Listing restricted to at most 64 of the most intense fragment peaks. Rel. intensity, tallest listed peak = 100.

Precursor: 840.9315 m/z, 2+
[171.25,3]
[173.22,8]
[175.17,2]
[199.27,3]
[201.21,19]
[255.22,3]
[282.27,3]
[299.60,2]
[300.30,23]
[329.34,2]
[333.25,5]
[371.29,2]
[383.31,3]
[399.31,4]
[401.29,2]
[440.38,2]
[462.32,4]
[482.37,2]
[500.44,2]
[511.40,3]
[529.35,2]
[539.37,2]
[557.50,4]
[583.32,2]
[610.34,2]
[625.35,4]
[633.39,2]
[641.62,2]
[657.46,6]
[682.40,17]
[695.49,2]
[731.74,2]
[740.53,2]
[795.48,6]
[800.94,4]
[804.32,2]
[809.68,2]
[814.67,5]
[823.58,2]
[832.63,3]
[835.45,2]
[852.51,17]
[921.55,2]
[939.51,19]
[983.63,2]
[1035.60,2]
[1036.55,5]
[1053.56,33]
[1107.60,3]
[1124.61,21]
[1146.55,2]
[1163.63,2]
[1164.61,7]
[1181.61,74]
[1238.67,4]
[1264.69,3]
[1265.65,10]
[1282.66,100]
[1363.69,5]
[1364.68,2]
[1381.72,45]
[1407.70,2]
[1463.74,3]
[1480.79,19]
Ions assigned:
a2	173.22
y1	175.17
b2	201.21
b3-H2O	282.27
b3	300.30
y3	333.25
b4	399.31
y4	462.32
b5-H2O	482.37
b5	500.44
a6	529.35
b6-H2O	539.37
b6	557.50
b7-H2O	610.34
y5	625.35
y6	682.40
y7	795.48
y8-NH3	835.45
y8	852.51
y9-H2O	921.55
y9	939.51
y10-NH3	1036.55
y10	1053.56
y11-NH3	1107.60
y11	1124.61
y12-H2O	1163.63
y12-NH3	1164.61
y12	1181.61
y13-H2O	1264.69
y13-NH3	1265.65
y13	1282.66
y14-H2O	1363.69
y14	1381.72
y15-NH3	1463.74
y15	1480.79
Sequence: TVVVTGANSGLGYEGTR [confident, 99%]
Chemical formula: C71H117N21O26; Theoretical neutral mass: 1679.8479 Da; Mass error: +0.3 ppm; Backbone bonds with an ion: 14 of 16; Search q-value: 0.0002; Measured neutral mass: 1679.848 Da; Stretches of unproven order: T1-V2, G15-T16

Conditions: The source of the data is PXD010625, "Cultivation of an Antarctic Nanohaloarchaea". Recorded for this sample: run type: fraction series; organism: Candidatus Nanohaloarchaeum antarcticus with Halorubrum lacusprofundi (enrichment co-culture); material: cells (whole cell protein extract); extract: SDS-PAGE gel slice, in-gel trypsin digest; fraction: gel slice below 52 kDa. enzyme=trypsin. Source instrument: Orbitrap Fusion Lumos. Expect fragment mass errors of up to 0.5 m/z.